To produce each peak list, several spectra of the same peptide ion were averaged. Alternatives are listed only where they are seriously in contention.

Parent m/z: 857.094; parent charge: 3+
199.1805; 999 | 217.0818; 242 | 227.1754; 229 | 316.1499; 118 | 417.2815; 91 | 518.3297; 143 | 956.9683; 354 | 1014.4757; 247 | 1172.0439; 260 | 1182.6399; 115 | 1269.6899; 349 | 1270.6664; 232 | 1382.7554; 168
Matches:
1) LISEVDGDGDGEISFQEFLTAAKK | 0.90
Molecular formula: C113H177N27O41 | Backbone bonds with an ion: 8 of 23
Assigned peaks: {"a2": 199.1805, "SE internal": 217.0818, "b2": 227.1754, "SEV internal": 316.1499, "y4": 417.2815, "y5": 518.3297, "y18(2+)": 956.9683, "y19(2+)": 1014.4757, "y22(2+)": 1172.0439, "y10": 1182.6399, "y11": 1269.6899, "y12": 1382.7554}

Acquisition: The material is from Homo sapiens. For these spectra the fragmentation method was HCD.